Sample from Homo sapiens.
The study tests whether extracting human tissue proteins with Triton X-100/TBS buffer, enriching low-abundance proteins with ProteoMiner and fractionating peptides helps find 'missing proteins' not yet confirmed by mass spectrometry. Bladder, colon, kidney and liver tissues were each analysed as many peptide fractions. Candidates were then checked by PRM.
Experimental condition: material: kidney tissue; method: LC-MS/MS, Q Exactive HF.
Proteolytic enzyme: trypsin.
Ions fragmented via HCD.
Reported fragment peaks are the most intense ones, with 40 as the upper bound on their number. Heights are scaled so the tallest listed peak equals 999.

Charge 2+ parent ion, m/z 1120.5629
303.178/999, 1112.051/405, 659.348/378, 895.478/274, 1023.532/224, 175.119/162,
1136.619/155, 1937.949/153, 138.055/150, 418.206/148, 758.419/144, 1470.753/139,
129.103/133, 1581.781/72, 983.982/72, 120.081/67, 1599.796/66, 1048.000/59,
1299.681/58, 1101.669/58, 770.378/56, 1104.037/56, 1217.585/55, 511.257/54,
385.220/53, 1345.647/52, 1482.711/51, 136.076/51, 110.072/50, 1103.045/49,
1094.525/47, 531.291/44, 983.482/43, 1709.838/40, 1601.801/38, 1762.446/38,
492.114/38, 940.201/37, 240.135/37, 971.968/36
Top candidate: KQQQQEGNYLQHVQLDQR
Confidence: 99%
Calculated monoisotopic mass: 2239.1094 Da | Mass error: +0.8 ppm | Share of listed intensity explained: 83% | Bond coverage: 13 of 17 | Source protein: RanBP-type and C3HC4-type zinc finger-containing protein 1 (RBCK1, Q9BYM8) | Precursor neutral mass: 2239.111 Da | Order not shown by the fragments: K1-Q3, G7-N8
Ions assigned: 110.072: immonium H, 136.076: immonium Y, 175.119: y(1), 240.135: b(2)-NH3, 303.178: y(2), 385.220: b(3), 418.206: y(3), 531.291: y(4), 659.348: y(5), 758.419: y(6), 770.378: b(6), 895.478: y(7), 983.482: y(16)-H2O^2, 983.982: y(16)-NH3^2, 1023.532: y(8), 1048.000: y(17)-NH3^2, 1112.051: prec-NH3^2, 1136.619: y(9), 1217.585: b(10), 1299.681: y(10), 1345.647: b(11), 1470.753: y(12), 1482.711: b(12), 1581.781: b(13), 1599.796: y(13), 1709.838: b(14), 1937.949: b(16)